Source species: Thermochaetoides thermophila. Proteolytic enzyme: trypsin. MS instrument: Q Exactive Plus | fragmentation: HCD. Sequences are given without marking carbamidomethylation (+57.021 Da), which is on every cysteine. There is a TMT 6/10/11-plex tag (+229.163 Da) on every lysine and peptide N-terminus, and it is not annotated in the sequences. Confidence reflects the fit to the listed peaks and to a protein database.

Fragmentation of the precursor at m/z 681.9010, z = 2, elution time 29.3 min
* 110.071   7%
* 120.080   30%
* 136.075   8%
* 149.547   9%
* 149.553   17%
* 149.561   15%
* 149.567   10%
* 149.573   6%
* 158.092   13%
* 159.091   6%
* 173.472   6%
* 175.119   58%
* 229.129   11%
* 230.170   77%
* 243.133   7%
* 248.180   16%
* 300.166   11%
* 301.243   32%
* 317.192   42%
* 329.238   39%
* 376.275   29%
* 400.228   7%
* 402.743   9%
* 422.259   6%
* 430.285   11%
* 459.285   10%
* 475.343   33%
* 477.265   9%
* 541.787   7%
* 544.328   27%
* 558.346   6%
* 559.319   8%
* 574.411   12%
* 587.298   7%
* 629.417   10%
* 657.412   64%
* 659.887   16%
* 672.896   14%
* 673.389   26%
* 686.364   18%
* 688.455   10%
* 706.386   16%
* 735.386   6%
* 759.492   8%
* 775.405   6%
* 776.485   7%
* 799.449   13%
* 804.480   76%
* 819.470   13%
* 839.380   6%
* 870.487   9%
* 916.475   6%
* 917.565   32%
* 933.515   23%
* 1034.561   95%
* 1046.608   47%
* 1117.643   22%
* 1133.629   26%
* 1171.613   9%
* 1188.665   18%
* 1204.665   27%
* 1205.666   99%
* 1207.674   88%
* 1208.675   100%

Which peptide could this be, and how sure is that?
VTNLFLEAAR
Conf.: 99%

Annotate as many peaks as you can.
120.080 is imm(F) | 158.092 is y1-NH3 | 175.119 is y1 | 229.129 is y2-NH3 | 230.170 is tag ion | 243.133 is int(LE) | 300.166 is y3-NH3 | 301.243 is a1 | 317.192 is y3 | 329.238 is b1 | 430.285 is b2 | 544.328 is b3 | 559.319 is y5 | 629.417 is a4 | 657.412 is b4 | 672.896 is parent-H2O(2+) | 673.389 is parent-NH3(2+) | 706.386 is y6 | 776.485 is a5 | 804.480 is b5 | 819.470 is y7 | 917.565 is b6 | 933.515 is y8 | 1034.561 is y9 | 1046.608 is b7 | 1117.643 is b8